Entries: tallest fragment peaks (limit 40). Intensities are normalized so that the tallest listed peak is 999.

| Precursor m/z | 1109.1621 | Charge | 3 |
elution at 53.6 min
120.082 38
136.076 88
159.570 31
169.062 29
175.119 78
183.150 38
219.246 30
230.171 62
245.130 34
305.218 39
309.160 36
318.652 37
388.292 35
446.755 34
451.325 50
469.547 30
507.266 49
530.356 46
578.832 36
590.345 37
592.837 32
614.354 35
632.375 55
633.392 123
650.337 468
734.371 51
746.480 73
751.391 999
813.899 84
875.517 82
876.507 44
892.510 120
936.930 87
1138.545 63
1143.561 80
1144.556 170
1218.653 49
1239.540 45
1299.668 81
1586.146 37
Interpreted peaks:
- y1, 175.119
- y5, 507.266
- y7, 751.391
- y11, 1239.540
- b9, 1299.668
- b9²⁺, 650.337
- b12²⁺, 813.899
- b14²⁺, 936.930
- y7-NH3, 734.371
- b3-NH3, 632.375
- b5-H2O, 875.517
- b5-NH3, 876.507
- int. PF, 245.130
- imm(F), 120.082
- whole tag, 305.218
Interpretation: (+304.21)-STRPFSGFDPDDMDVDEDEDPFGAFGR (prob. 90%)
Precursor mass error: +5.0 ppm; Bonds covered: 7 of 26; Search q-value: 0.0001; Measured neutral mass: 3324.464 Da

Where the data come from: The sample is from Mus musculus. Conditions of this sample: material: medial prefrontal cortex. The proteins had been digested by trypsin. Mass spectrometer: Orbitrap Fusion Lumos.